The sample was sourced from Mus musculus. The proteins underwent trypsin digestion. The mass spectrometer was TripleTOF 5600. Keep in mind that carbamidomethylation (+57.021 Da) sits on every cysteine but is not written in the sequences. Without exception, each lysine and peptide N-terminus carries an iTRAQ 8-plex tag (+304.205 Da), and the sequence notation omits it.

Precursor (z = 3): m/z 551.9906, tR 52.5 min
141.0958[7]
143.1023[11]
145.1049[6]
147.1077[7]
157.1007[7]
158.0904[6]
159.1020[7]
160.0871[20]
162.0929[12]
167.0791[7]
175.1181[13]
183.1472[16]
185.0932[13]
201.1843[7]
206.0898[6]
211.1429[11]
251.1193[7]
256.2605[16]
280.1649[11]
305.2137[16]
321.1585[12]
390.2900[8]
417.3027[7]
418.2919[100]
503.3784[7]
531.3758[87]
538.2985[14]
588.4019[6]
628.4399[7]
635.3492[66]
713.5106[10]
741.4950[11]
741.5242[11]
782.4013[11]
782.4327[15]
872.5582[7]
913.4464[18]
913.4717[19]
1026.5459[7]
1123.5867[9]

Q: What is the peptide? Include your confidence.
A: ILPIMFPSLYR
ID confidence: 99%

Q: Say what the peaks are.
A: 175.1181 = y1 | 538.2985 = y4 | 635.3492 = y5 | 782.4327 = y6 | 913.4717 = y7 | 1026.5459 = y8 | 1123.5867 = y9 | 418.2919 = b1 | 531.3758 = b2 | 628.4399 = b3 | 741.5242 = b4 | 872.5582 = b5 | 158.0904 = y1-NH3 | 321.1585 = y2-NH3 | 503.3784 = a2 | 183.1472 = int. LP-CO | 185.0932 = int. PS | 211.1429 = int. LP | 305.2137 = cleaved tag